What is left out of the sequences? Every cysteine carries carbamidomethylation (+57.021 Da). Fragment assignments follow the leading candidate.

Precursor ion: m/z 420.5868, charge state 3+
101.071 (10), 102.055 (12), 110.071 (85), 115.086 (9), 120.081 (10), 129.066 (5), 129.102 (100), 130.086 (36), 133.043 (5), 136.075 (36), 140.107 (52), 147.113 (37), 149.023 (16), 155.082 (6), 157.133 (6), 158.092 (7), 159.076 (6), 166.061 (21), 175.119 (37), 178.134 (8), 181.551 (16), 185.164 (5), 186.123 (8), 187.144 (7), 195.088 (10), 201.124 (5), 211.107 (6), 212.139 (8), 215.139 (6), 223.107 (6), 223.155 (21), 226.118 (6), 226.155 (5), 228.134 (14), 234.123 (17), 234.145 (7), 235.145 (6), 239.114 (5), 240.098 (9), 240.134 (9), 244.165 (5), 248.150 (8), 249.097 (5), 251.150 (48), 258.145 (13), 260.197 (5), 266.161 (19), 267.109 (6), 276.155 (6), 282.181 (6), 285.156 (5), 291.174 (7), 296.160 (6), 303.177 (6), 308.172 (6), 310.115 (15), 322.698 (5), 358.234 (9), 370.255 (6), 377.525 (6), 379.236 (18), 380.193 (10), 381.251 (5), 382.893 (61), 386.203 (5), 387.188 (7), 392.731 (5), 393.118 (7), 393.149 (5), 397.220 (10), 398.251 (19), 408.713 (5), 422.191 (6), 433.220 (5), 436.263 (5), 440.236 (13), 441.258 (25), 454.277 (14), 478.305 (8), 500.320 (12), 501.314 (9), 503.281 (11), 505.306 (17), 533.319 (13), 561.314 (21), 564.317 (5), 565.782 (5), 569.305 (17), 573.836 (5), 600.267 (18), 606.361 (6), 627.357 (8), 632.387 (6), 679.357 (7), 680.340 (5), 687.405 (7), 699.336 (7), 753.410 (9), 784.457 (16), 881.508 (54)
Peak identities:
- 147.11: y1 +K
- 276.16: y2 +E
- 503.28: y4 +VQ
- 687.41: y5 +K[Propionyl]
- 784.46: y6 +P
- 392.73: y6 2+
- 881.51: y7 +P
- 441.26: y7 2+
- 505.31: y8 2+ +K
- 573.84: y9 2+ +H
- 382.89: y9 3+
- 251.15: b2 +LH
- 379.24: b6 2+
- 129.10: y1-H2O
- 130.09: y1-NH3
- 258.15: y2-H2O
- 386.20: y3-H2O
- 387.19: y3-NH3
- 223.16: a2
- 381.25: int. PK[Propionyl]V
- 478.31: int. PPK[Propionyl]V
- 606.36: int. PPK[Propionyl]VQ
- 101.07: Imm-Q
- 102.06: Imm-E
- 110.07: Imm-H
Candidates:
- LHKPPK[Propionyl]VQEK, 90%
PTMs: propionylation on K6 | Theoretical neutral mass: 1258.7398 Da | Precursor mass error: -0.9 ppm | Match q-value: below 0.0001 | Protein match: Alpha-actinin-1 (ACTN1, P12814) | Residues: 322-331 | Stretches of unproven order: V7-Q8

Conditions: Species listed for the study: Escherichia coli and Homo sapiens. Sample details: strain: A549; material: cells; treatment: 4% formaldehyde fixation; dose: 1 mM labeling reagent; time: 30 min labeling; medium: Ham's F-12K with 10% FBS. Proteins were subjected to digestion with trypsin. Acquisition details: instrument Orbitrap Eclipse, fragmentation HCD.